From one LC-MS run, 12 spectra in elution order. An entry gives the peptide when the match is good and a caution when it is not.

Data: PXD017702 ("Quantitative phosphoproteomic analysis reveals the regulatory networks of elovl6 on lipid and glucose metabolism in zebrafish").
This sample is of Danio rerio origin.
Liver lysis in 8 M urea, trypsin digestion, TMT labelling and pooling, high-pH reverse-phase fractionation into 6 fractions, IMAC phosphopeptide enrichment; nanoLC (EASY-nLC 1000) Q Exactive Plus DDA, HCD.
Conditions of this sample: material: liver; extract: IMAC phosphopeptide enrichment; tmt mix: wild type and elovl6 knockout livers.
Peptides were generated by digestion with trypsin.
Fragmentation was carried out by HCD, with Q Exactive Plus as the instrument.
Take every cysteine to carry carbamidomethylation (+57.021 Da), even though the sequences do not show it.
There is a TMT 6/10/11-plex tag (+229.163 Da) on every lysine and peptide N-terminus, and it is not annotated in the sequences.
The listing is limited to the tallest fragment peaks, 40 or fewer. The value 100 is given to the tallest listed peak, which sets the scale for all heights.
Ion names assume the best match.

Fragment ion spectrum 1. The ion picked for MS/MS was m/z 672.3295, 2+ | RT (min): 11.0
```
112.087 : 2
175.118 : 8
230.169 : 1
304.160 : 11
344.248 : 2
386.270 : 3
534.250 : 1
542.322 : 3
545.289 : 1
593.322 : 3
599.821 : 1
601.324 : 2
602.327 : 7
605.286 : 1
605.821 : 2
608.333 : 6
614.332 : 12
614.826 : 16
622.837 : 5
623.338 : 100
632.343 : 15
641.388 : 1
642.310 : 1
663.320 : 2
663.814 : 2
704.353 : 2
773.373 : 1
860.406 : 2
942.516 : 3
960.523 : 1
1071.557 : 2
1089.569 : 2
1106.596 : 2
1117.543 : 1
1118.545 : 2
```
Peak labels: 112.087: R-NH3 immonium; 175.118: y1+; 230.169: whole tag; 304.160: y2+; 386.270: b1+; 534.250: y4+; 542.322: b3-H3PO4+; 605.286: y5+; 623.338: p-H3PO4++; 641.388: b4-H3PO4+; 663.320: p-H2O++; 663.814: p-NH3++; 704.353: y6+; 773.373: y7-H3PO4+; 860.406: y8-H3PO4+; 942.516: b7-H3PO4+; 1071.557: b8-H3PO4+
Candidate peptides:
- RSS(+79.97)VATEER (80%)
- RS(+79.97)SVATEER (15%)
Protein: IQ motif-containing GTPase-activating protein 2 (iqgap2, A2CE93) | Position in protein: 286-294 | Taxon: Danio rerio

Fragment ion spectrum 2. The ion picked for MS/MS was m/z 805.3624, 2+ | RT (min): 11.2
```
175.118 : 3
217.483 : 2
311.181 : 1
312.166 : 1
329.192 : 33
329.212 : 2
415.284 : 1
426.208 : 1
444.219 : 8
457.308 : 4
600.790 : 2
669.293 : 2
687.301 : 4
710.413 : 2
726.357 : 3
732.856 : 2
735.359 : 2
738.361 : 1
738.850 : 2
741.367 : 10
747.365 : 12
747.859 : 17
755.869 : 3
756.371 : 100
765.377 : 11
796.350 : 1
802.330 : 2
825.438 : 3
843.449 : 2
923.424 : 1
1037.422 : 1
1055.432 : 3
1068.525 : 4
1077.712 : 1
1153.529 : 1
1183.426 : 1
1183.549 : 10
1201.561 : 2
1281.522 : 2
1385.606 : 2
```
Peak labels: 175.118: y1+; 311.181: y3-H2O+; 312.166: y3-NH3+; 329.192: y3+; 426.208: y4-H2O+; 444.219: y4+; 457.308: b2+; 669.293: y6-H2O+; 687.301: y6+; 710.413: b5-H3PO4+; 756.371: p-H3PO4++; 796.350: p-H2O++; 802.330: y7+; 825.438: b6-H3PO4+; 923.424: b6+; 1055.432: y10-H3PO4+; 1068.525: b8-H3PO4+; 1183.549: b9-H3PO4+; 1281.522: b9+
Candidate peptides:
- ARPSS(+79.97)DQDDGPR (50%)
- ARPS(+79.97)SDQDDGPR (45%)
Protein: Eukaryotic translation initiation factor 4B (eif4bb, F1Q8G3) | Position in protein: 210-221 | Taxon: Danio rerio

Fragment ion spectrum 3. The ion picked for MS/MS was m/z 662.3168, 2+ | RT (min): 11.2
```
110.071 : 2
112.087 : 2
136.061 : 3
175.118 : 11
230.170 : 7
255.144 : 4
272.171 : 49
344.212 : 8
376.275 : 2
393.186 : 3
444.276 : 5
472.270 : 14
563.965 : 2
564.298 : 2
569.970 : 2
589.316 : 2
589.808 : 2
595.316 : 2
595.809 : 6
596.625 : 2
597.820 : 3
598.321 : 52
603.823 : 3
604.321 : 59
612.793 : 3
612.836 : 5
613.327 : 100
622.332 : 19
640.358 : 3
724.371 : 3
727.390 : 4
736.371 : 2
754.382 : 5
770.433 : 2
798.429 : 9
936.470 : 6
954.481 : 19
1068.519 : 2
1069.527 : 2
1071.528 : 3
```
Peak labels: 112.087: R-NH3 immonium; 175.118: y1+; 230.170: whole tag; 255.144: y2-NH3+; 272.171: y2+; 344.212: b1+; 444.276: a2+; 472.270: b2+; 613.327: p-H3PO4++; 640.358: b4+; 727.390: b5+; 754.382: y8-H3PO4+; 770.433: a6+; 798.429: b6+; 954.481: b8-H3PO4+
Candidate peptides:
- NQPASASS(+79.97)PR (95%)
Error: +0.6 ppm | Protein: Ecm29 proteasome adaptor and scaffold (ecpas, B8A5L1) | Position in protein: 1658-1667 | Taxon: Danio rerio

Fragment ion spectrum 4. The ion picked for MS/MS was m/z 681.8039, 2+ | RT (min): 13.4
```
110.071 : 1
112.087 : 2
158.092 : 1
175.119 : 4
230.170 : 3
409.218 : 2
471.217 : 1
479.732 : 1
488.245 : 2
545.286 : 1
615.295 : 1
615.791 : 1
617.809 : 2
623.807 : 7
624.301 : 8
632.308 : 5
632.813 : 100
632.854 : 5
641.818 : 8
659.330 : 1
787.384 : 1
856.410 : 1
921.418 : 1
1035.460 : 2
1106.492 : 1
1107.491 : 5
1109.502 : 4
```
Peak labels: 112.087: R-NH3 immonium; 158.092: y1-NH3+; 175.119: y1+; 230.170: whole tag; 409.218: y3+; 545.286: b3+; 632.813: p-H3PO4++; 659.330: b4+; 787.384: b5+; 856.410: b6-H3PO4+; 921.418: y8-H3PO4+
Candidate peptides:
- NNSNQS(+79.97)FSR (98%)
Error: +0.3 ppm | Protein: Keratinocyte differentiation factor 1 (kdf1b, E7EZS2) | Position in protein: 304-312 | Taxon: Danio rerio

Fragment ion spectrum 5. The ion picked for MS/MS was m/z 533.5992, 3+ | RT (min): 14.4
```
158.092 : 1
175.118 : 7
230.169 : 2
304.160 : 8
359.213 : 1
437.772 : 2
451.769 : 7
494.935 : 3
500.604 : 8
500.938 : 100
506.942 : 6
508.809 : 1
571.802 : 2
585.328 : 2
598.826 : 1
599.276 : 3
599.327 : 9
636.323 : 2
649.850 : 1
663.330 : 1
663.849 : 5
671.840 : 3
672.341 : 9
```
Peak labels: 158.092: y1-NH3+; 175.118: y1+; 230.169: whole tag; 304.160: y2+; 359.213: b1+; 451.769: b4++; 500.938: p-H3PO4+++; 571.802: y8-H3PO4++; 599.276: y5-H3PO4+; 599.327: b7-H3PO4++; 663.849: b8-H3PO4++
Candidate peptides:
- EGKEPS(+79.97)EER (99%)
Error: +0.2 ppm

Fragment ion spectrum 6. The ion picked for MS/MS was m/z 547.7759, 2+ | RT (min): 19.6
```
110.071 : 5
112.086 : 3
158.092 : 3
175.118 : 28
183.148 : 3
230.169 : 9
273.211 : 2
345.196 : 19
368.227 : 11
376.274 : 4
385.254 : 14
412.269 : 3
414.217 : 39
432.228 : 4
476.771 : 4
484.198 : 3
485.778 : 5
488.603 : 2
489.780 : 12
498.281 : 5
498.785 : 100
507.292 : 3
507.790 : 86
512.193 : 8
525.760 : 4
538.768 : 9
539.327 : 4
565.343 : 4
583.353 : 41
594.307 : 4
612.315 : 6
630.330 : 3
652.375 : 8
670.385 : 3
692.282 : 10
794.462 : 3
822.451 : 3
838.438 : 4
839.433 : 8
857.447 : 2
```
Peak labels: 112.086: R-NH3 immonium; 158.092: y1-NH3+; 175.118: y1+; 230.169: whole tag; 345.196: b1+; 368.227: y3-NH3+; 385.254: y3+; 414.217: b2-H3PO4+; 484.198: a2+; 498.785: p-H3PO4++; 512.193: b2+; 538.768: p-H2O++; 565.343: y5-H2O+; 583.353: y5+; 612.315: b4-H3PO4+; 652.375: y6-H3PO4+; 692.282: b4-H2O+; 822.451: b6-H3PO4+
Candidate peptides:
- DS(+79.97)PTPLR (99%)
Error: +0.1 ppm | Protein: Receptor-interacting protein 1 (ripk1l, Q0MSH9) | Position in protein: 336-342 | Taxon: Danio rerio

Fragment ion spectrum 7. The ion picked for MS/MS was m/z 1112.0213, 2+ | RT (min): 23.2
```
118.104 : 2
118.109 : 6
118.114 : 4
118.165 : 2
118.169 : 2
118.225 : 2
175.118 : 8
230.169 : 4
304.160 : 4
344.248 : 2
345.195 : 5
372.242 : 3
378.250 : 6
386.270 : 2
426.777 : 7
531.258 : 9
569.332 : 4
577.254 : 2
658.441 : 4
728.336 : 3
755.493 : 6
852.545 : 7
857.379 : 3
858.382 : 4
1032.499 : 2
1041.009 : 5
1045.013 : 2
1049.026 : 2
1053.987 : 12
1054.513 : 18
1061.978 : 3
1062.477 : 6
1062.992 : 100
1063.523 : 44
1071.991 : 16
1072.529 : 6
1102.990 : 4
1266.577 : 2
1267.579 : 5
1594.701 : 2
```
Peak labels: 175.118: y1+; 230.169: whole tag; 304.160: y2+; 386.270: b1+; 569.332: b3-H3PO4+; 577.254: y5+; 728.336: y13++; 1267.579: y11+
Candidate peptides:
- RNS(+79.97)TTSTNQSLFGSEER (45%)
- RNSTTS(+79.97)TNQSLFGSEER (25%)
- RNST(+79.97)TSTNQSLFGSEER (10%)
- RNSTT(+79.97)STNQSLFGSEER (5%)
Protein: GATOR1 complex protein DEPDC5 isoform X1 (depdc5, A0A8M9QKY4) | Position in protein: 1538-1554 | Taxon: Danio rerio

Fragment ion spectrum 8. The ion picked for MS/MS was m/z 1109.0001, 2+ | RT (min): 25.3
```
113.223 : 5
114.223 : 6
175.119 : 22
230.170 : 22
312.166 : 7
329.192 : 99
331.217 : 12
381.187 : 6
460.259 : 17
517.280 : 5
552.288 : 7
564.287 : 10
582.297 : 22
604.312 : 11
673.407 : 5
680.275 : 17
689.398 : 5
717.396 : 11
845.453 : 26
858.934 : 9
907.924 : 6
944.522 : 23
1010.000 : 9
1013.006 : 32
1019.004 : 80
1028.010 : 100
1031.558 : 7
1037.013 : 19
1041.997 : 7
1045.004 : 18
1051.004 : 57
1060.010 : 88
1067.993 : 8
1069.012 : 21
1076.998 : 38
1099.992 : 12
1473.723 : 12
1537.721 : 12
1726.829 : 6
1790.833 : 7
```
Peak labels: 175.119: y1+; 230.170: whole tag; 312.166: y3-NH3+; 329.192: y3+; 331.217: b1+; 460.259: b2+; 517.280: b3+; 582.297: y6-H3PO4+; 604.312: b4+; 680.275: y6+; 689.398: a5+; 717.396: b5+; 845.453: b6+; 944.522: b7+; 1031.558: b8+; 1060.010: p-H3PO4++; 1076.998: p-CH4SO++; 1099.992: p-H2O++; 1473.723: b12-CH4SO+; 1537.721: b12+; 1790.833: b15-H3PO4+
Candidate peptides:
- TEGSLQVSM(+15.99)ETEPSS(+79.97)PGR (95%)
- TEGSLQVSM(+15.99)ETEPS(+79.97)SPGR (5%)
Error: -0.7 ppm | Protein: Uncharacterized protein acin1a isoform X1 (acin1a, A0A8M2BIJ9) | Position in protein: 1526-1543 | Taxon: Danio rerio

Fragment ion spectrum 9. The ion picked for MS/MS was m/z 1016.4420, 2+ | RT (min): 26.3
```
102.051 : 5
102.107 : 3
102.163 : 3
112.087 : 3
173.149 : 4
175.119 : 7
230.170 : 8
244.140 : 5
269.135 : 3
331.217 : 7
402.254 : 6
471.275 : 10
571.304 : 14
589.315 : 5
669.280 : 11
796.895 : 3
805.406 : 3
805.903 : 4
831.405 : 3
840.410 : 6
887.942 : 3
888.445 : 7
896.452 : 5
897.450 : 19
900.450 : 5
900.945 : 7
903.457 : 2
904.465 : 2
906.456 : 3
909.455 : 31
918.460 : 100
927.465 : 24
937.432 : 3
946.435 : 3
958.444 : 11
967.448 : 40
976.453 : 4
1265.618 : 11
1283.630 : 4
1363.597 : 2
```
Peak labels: 112.087: R-NH3 immonium; 175.119: y1+; 230.170: whole tag; 244.140: y2-H3PO4+; 331.217: b1+; 402.254: b2+; 471.275: b3-H3PO4+; 571.304: y5-H3PO4+; 669.280: y5+; 796.895: b14-H3PO4++; 967.448: p-H3PO4++; 1265.618: b11-H3PO4+; 1363.597: b11+
Candidate peptides:
- TAS(+79.97)GSSITSFDGNRS(+79.97)R (60%)
- TASGS(+79.97)SITSFDGNRS(+79.97)R (10%)
- TASGSS(+79.97)ITSFDGNRS(+79.97)R (10%)
- TASGSSITS(+79.97)FDGNRS(+79.97)R (5%)
Protein: Protein NDRG1a isoform X1 (ndrg1a, A0AC58HZ95) | Position in protein: 327-342 | Taxon: Danio rerio

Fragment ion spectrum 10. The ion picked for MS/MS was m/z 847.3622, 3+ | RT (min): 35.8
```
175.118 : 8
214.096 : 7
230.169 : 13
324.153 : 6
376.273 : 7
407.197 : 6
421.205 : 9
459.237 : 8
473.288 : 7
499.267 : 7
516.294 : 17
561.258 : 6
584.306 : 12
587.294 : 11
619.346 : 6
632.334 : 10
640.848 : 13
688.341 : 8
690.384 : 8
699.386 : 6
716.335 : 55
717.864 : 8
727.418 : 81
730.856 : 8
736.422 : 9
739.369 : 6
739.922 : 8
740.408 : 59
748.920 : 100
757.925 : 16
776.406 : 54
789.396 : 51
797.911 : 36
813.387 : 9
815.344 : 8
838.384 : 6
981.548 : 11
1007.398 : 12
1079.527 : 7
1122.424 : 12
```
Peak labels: 175.118: y1+; 230.169: whole tag; 459.237: b2+; 561.258: y4+; 587.294: b3+; 688.341: a4+; 716.335: b4+; 813.387: b5+; 815.344: y14-H3PO4++; 1007.398: y8-H3PO4+; 1122.424: y9-H3PO4+
Candidate peptides:
- NDQEPPPEALDFS(+79.97)DDEQER (90%)
Error: +2.2 ppm | Protein: H/ACA ribonucleoprotein complex non-core subunit NAF1 (naf1, F1QXL6) | Position in protein: 361-379 | Taxon: Danio rerio

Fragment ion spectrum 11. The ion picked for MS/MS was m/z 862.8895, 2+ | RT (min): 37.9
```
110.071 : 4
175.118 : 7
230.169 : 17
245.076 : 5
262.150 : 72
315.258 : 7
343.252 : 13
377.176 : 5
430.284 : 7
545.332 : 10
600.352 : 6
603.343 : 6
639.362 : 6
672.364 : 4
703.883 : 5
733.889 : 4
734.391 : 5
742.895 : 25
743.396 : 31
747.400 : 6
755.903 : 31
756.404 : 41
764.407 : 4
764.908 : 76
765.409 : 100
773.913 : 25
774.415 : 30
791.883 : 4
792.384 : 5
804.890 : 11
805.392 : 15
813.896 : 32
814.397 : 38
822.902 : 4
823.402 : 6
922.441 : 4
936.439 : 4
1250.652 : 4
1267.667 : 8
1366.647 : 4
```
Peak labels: 175.118: y1+; 230.169: whole tag; 262.150: y2+; 315.258: a1+; 343.252: b1+; 377.176: y3+; 430.284: b2+; 600.352: b4-H3PO4+; 603.343: y5+; 672.364: y6-H3PO4+; 813.896: p-H3PO4++; 814.397: p-H3PO4++ isotope
Candidate peptides:
- ISTS(+79.97)QES(+79.97)LLDSR (60%)
- IST(+79.97)SQES(+79.97)LLDSR (35%)
Protein: Cell adhesion molecule DSCAM (dscama, A0AB32U2G5) | Position in protein: 2009-2020 | Taxon: Danio rerio

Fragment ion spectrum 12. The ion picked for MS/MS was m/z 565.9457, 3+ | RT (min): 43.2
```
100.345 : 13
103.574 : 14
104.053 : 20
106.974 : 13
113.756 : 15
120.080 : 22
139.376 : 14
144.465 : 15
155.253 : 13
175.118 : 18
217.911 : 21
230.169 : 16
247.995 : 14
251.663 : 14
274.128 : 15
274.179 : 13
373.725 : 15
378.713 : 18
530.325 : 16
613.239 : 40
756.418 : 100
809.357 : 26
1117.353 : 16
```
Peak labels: 104.053: M immonium; 175.118: y1+; 230.169: whole tag; 378.713: y6++; 530.325: y4+; 613.239: b3+; 756.418: y6+; 809.357: b5+
Candidate peptides:
- SS(+79.97)EPVMPEEILR (45%)
- S(+79.97)SEPVMPEEILR (45%)
Protein: Tight junction protein ZO-2b isoform X1 (tjp2b, A0AB32U188) | Position in protein: 1007-1018 | Taxon: Danio rerio